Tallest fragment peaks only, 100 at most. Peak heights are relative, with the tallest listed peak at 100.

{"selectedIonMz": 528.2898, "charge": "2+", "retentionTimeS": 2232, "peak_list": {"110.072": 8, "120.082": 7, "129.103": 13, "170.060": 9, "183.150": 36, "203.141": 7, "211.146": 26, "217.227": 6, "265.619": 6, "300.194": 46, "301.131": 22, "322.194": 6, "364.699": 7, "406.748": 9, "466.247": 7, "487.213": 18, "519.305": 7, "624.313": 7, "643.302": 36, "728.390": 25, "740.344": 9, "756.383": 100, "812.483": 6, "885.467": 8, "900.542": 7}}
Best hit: YHWVGIPLA
Estimated probability: 99%
Mods: none | Chemical formula: C53H74N12O11 | Backbone bonds with an ion: 5 of 8 | From protein: M18 family aminopeptidase (SAMN02745219_00808, A0A1M6D3I5) | Location: 136-144 | Order taken from the database: Y1-H2, V4-G5, L8-A9
Peak identities: 203.141 y(2); 300.194 y(3); 301.131 b(2); 487.213 b(3); 643.302 b(5); 756.383 b(6); 728.390 a(6); 183.150 int. IP-28; 211.146 int. IP; 110.072 H immonium

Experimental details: The biological source of the sample is Desulfofundulus sp. TPOSR. Experimental condition: strain: TPOSR (DSM 110707); genome: GCF_011393055.1; material: cells; treatment: lactate (20 mM) as electron donor; time: mid-exponential phase. The sample was digested using trypsin. The spectra come from Orbitrap Exploris 480, and fragmentation was by HCD.